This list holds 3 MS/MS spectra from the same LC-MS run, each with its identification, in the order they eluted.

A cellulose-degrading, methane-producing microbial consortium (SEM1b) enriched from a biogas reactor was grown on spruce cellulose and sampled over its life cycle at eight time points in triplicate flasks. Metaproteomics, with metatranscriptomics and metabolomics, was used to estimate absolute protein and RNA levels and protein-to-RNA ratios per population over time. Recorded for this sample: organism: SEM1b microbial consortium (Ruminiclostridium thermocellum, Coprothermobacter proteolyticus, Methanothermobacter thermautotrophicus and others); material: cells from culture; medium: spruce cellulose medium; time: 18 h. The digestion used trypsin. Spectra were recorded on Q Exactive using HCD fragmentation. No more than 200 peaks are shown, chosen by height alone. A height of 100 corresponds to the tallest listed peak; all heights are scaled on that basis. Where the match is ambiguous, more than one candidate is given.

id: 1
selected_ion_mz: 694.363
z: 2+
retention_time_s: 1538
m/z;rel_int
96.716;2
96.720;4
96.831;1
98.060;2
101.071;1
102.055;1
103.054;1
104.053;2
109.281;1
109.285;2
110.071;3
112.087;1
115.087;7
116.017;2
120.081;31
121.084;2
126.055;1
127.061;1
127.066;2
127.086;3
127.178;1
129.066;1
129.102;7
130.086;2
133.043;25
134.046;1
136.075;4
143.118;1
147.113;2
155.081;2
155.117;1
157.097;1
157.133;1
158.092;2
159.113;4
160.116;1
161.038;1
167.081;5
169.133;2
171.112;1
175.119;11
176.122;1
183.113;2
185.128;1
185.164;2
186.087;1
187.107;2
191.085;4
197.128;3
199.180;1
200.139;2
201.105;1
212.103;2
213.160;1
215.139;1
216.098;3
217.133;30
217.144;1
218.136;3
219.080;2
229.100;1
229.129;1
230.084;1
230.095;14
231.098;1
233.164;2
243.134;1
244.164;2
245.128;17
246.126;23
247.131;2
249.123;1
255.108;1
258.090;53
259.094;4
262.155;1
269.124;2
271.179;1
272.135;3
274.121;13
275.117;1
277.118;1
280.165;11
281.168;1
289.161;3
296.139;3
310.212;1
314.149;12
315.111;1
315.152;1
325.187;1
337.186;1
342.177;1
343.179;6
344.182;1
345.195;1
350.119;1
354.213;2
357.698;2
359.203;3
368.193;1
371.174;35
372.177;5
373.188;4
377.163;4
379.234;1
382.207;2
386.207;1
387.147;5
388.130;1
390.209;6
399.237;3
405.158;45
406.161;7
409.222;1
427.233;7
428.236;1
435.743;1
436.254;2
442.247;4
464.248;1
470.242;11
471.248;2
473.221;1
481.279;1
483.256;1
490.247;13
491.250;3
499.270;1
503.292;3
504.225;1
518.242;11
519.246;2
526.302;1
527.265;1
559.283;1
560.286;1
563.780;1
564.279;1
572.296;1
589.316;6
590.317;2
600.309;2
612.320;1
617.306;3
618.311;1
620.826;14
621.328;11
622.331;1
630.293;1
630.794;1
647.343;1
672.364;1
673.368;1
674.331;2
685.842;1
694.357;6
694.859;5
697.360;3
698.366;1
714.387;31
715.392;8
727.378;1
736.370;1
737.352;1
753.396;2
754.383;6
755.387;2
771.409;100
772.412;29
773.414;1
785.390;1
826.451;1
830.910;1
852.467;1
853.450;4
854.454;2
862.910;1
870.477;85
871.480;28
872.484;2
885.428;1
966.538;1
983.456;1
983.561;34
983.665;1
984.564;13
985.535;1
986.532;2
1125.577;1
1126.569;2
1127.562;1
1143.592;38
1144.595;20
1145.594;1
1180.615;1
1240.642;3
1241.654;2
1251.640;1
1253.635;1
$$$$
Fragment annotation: 175.119 [y1 +R]; 289.161 [y2 +N]; 390.209 [y3 +T]; 503.292 [y4 +L]; 714.387 [y6 +PN]; 357.698 [y6++]; 771.409 [y7 +G]; 386.207 [y7++]; 870.477 [y8 +V]; 435.743 [y8++]; 983.561 [y9 +I]; 1143.592 [y10 +C[Carbamidomethyl]]; 572.296 [y10++]; 1240.642 [y11 +P]; 620.826 [y11++]; 245.128 [b2 +FP]; 405.158 [b3 +C[Carbamidomethyl]]; 518.242 [b4 +I]; 617.306 [b5 +V]; 674.331 [b6 +G]; 885.428 [b8 +PN]; 158.092 [y1-NH3]; 272.135 [y2-NH3]; 600.309 [y5-NH3]; 697.360 [y6-NH3]; 753.396 [y7-H2O]; 754.383 [y7-NH3]; 852.467 [y8-H2O]; 853.450 [y8-NH3]; 427.233 [y8-NH3++]; 966.538 [y9-NH3]; 1125.577 [y10-H2O]; 1126.569 [y10-NH3]; 563.780 [y10-NH3++]; 387.147 [b3-H2O]; 217.133 [a2]; 377.163 [a3]; 490.247 [a4]; 589.316 [a5]; 685.842 [parent-NH3++]; 694.357 [parent++]; 127.086 [internal GP-CO]; 129.102 [internal VG-CO]; 155.081 [internal GP]; 157.097 [internal VG]; 185.164 [internal IV-CO]; 197.128 [internal LT-H2O]; 213.160 [internal IV]; 215.139 [internal LT]; 216.098 [internal TN]; 230.095 [internal PC[Carbamidomethyl]-CO]; 246.126 [internal C[Carbamidomethyl]I-CO]; 258.090 [internal PC[Carbamidomethyl]]; 274.121 [internal C[Carbamidomethyl]I]; 325.187 [internal PNL]; 368.193 [internal VGPN]; 371.174 [internal PC[Carbamidomethyl]I]; 373.188 [internal C[Carbamidomethyl]IV]; 470.242 [internal PC[Carbamidomethyl]IV]; 527.265 [internal PC[Carbamidomethyl]IVG]; 112.087 [imm(R-NH3)]; 120.081 [imm(F)]; 133.043 [imm(C(cam))]; 121.084 [imm(F) isotope]; 134.046 [imm(C(cam)) isotope]; 176.122 [y1 isotope]; 218.136 [a2 isotope]; 231.098 [internal PC[Carbamidomethyl]-CO isotope]; 247.131 [internal C[Carbamidomethyl]I-CO isotope]; 259.094 [internal PC[Carbamidomethyl] isotope]; 372.177 [internal PC[Carbamidomethyl]I isotope]; 406.161 [b3 isotope]; 471.248 [internal PC[Carbamidomethyl]IV isotope]; 491.250 [a4 isotope]; 519.246 [b4 isotope]; 564.279 [y10-NH3++ isotope]; 590.317 [a5 isotope]; 618.311 [b5 isotope]; 621.328 [y11++ isotope]; 694.859 [parent++ isotope]; 698.366 [y6-NH3 isotope]; 715.392 [y6 isotope]; 755.387 [y7-NH3 isotope]; 772.412 [y7 isotope]; 773.414 [y7 2nd isotope]; 854.454 [y8-NH3 isotope]; 871.480 [y8 isotope]; 872.484 [y8 2nd isotope]; 984.564 [y9 isotope]; 1144.595 [y10 isotope]; 1145.594 [y10 2nd isotope]; 1241.654 [y11 isotope]
ID: FPC[Carbamidomethyl]IVGPNLTNR
Probability: 99%
Next best: none
Elemental formula: C61H98N18O17S; Share of listed intensity explained: 84%; Protein match: Dihydroorotase (COPRO5265_0356, B5Y7H5)
Probable co-eluting peptide: GGPGLGSIQPSQTDYFQATR (3+, m/z 694.01): 212.103 [b3]; 269.124 [b4]; 382.207 [b5]; 622.331 [y5]; 785.390 [y6]

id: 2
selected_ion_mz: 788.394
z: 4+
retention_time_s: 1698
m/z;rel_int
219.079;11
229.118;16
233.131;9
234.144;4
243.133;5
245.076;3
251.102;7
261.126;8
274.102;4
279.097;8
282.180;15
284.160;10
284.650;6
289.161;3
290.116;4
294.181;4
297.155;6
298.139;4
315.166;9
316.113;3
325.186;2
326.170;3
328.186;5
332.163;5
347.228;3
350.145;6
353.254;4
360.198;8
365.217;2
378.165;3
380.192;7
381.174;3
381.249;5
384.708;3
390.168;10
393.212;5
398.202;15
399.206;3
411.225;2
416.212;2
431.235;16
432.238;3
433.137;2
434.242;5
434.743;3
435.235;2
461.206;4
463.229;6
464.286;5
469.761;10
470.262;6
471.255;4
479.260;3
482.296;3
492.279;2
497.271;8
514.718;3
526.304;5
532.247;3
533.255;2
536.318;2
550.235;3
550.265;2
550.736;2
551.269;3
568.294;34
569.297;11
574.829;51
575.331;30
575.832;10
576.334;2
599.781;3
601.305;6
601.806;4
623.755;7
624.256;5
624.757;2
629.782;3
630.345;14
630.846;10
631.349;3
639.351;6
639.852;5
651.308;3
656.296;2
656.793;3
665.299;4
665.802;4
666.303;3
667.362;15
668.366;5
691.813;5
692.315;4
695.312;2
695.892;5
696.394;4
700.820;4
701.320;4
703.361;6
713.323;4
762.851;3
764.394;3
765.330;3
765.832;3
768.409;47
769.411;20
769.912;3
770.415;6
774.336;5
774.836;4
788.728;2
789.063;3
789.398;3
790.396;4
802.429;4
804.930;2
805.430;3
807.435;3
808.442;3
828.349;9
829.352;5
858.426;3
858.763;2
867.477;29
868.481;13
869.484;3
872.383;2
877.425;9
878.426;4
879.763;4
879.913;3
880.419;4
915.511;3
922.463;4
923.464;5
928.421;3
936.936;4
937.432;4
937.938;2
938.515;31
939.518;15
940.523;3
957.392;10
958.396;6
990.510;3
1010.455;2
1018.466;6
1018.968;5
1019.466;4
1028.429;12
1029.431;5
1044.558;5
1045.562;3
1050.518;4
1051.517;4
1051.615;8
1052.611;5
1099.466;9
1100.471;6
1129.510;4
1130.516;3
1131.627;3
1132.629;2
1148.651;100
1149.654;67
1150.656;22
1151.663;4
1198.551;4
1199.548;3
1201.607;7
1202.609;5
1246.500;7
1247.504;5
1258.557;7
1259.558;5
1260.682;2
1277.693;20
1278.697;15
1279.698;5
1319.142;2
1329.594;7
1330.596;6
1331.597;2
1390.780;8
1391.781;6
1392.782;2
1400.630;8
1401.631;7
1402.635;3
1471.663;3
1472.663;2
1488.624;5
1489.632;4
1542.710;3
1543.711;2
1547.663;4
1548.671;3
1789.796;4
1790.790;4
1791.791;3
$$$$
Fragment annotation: 289.161 [y2 +NR]; 360.198 [y3 +A]; 431.235 [y4 +A]; 568.294 [y5 +H]; 284.650 [y5++]; 667.362 [y6 +V]; 768.409 [y7 +T]; 384.708 [y7++]; 867.477 [y8 +V]; 434.242 [y8++]; 938.515 [y9 +A]; 469.761 [y9++]; 526.304 [y10++ +L]; 1148.651 [y11 +P]; 574.829 [y11++]; 1277.693 [y12 +E]; 639.351 [y12++]; 1390.780 [y13 +I]; 695.892 [y13++]; 804.930 [y15++ +AM[Oxidation]]; 315.166 [b3 +NVT]; 416.212 [b4 +T]; 1471.663 [b13]; 1542.710 [b14 +A]; 551.269 [y5-NH3]; 1131.627 [y11-NH3]; 630.345 [y12-H2O++]; 297.155 [b3-H2O]; 298.139 [b3-NH3]; 398.202 [b4-H2O]; 497.271 [b5-H2O]; 762.851 [b14-H2O++]; 872.383 [b16-NH3++]; 928.421 [b17-H2O++]; 219.079 [internal AM[Oxidation]]; 233.131 [internal M[Oxidation]I-CO]; 243.133 [internal IE]; 245.076 [internal DE]; 251.102 [internal SY]; 261.126 [internal M[Oxidation]I]; 279.097 [internal YD]; 282.180 [internal PLA]; 290.116 [internal AAM[Oxidation]]; 316.113 [internal DEA]; 332.163 [internal AM[Oxidation]I]; 350.145 [internal PDH]; 381.249 [internal PLAV]; 390.168 [internal M[Oxidation]IE]; 411.225 [internal EPLA]; 461.206 [internal AM[Oxidation]IE]; 463.229 [internal PDHL]; 482.296 [internal PLAVT]; 550.265 [internal PDHLS]; 713.323 [internal PDHLSY]; 399.206 [b4-H2O isotope]; 432.238 [y4 isotope]; 434.743 [y8++ isotope]; 470.262 [y9++ isotope]; 569.297 [y5 isotope]; 575.331 [y11++ isotope]; 575.832 [y11++ 2nd isotope]; 576.334 [y11++ 3rd isotope]; 630.846 [y12-H2O++ isotope]; 631.349 [y12-H2O++ 2nd isotope]; 639.852 [y12++ isotope]; 668.366 [y6 isotope]; 696.394 [y13++ isotope]; 769.411 [y7 isotope]; 770.415 [y7 2nd isotope]; 805.430 [y15++ isotope]; 868.481 [y8 isotope]; 869.484 [y8 2nd isotope]; 939.518 [y9 isotope]; 940.523 [y9 2nd isotope]; 1132.629 [y11-NH3 isotope]; 1149.654 [y11 isotope]; 1150.656 [y11 2nd isotope]; 1151.663 [y11 3rd isotope]; 1278.697 [y12 isotope]; 1279.698 [y12 2nd isotope]; 1391.781 [y13 isotope]; 1392.782 [y13 2nd isotope]; 1472.663 [b13 isotope]; 1543.711 [b14 isotope]
ID: NVTTVPDHLSYDEAAM[Oxidation]IEPLAVTVHAANR
Probability: 90%
Next best: none
Elemental formula: C136H216N38O46S; Share of listed intensity explained: 64%; Protein match: Alcohol dehydrogenase GroES domain protein (Cthe_0388, A3DCE7)

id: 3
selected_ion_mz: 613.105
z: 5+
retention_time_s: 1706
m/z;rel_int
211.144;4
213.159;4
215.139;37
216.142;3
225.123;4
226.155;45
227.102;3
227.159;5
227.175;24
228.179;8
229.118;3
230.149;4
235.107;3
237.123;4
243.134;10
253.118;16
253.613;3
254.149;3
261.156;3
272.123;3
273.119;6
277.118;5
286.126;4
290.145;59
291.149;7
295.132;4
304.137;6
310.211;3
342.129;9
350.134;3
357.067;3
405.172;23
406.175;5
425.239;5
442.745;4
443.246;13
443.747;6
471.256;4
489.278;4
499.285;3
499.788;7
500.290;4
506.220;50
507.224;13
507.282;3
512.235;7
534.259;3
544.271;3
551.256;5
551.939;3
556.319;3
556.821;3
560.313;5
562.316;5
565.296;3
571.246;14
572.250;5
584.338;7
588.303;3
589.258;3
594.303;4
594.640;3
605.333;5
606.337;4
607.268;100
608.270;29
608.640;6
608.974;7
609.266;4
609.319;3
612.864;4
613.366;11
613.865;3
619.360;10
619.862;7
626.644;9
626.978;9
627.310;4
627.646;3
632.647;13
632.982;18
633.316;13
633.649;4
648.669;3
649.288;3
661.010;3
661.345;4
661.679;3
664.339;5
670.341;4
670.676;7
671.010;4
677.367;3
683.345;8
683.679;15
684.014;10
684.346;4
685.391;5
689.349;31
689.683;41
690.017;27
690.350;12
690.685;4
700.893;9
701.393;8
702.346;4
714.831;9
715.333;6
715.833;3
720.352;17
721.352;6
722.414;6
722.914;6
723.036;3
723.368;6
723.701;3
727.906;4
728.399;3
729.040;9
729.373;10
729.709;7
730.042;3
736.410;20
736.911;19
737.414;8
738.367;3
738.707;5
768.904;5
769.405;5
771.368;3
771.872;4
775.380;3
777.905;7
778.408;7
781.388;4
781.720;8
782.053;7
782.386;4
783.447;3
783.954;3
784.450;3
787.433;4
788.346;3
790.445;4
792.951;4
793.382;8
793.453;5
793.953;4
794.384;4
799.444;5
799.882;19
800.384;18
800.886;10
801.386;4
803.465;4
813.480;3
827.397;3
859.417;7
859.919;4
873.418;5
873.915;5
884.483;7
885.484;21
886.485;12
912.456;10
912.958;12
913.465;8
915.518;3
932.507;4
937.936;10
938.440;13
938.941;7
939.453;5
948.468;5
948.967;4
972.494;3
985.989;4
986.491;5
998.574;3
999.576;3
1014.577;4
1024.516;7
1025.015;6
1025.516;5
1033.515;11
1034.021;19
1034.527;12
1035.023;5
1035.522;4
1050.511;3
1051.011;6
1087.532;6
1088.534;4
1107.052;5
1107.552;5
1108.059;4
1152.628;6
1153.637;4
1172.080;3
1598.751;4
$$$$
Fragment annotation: 290.145 [y2 +DR]; 405.172 [y3 +D]; 506.220 [y4 +T]; 253.613 [y4++]; 607.268 [y5 +T]; 304.137 [y5++]; 720.352 [y6 +I]; 243.134 [b2 +EL]; 777.905 [b14++]; 594.303 [b16+++ +PE]; 948.468 [b17++ +D]; 632.647 [b17+++]; 670.341 [b18+++ +L]; 1033.515 [b19++ +G]; 689.349 [b19+++]; 1107.052 [b20++ +F]; 738.367 [b20+++]; 781.388 [b21+++ +E]; 273.119 [y2-NH3]; 589.258 [y5-H2O]; 295.132 [y5-H2O++]; 702.346 [y6-H2O]; 937.936 [y16-H2O++]; 225.123 [b2-H2O]; 768.904 [b14-H2O++]; 1024.516 [b19-H2O++]; 215.139 [a2]; 211.144 [internal LP]; 226.155 [internal PK]; 227.102 [internal PE]; 229.118 [internal DL]; 277.118 [internal FE]; 342.129 [internal PED]; 512.235 [internal PEDLG]; 565.296 [internal PPEGAI]; 216.142 [a2 isotope]; 227.159 [internal PK isotope]; 291.149 [y2 isotope]; 406.175 [y3 isotope]; 507.224 [y4 isotope]; 594.640 [b16+++ isotope]; 608.270 [y5 isotope]; 632.982 [b17+++ isotope]; 633.316 [b17+++ 2nd isotope]; 633.649 [b17+++ 3rd isotope]; 670.676 [b18+++ isotope]; 671.010 [b18+++ 2nd isotope]; 689.683 [b19+++ isotope]; 690.017 [b19+++ 2nd isotope]; 690.350 [b19+++ 3rd isotope]; 721.352 [y6 isotope]; 738.707 [b20+++ isotope]; 769.405 [b14-H2O++ isotope]; 778.408 [b14++ isotope]; 781.720 [b21+++ isotope]; 782.053 [b21+++ 2nd isotope]; 782.386 [b21+++ 3rd isotope]; 938.440 [y16-H2O++ isotope]; 938.941 [y16-H2O++ 2nd isotope]; 948.967 [b17++ isotope]; 1025.015 [b19-H2O++ isotope]; 1025.516 [b19-H2O++ 2nd isotope]; 1034.021 [b19++ isotope]; 1034.527 [b19++ 2nd isotope]; 1035.023 [b19++ 3rd isotope]; 1107.552 [b20++ isotope]; 1108.059 [b20++ 2nd isotope]
ID: ELPKPPEGAIHFTHPEDLGFEITTDDR
Probability: 99%
Next best: none
Elemental formula: C137H205N35O45; Share of listed intensity explained: 51%; Protein match: 5,10-methenyltetrahydromethanopterin hydrogenase (hmd, Q50758)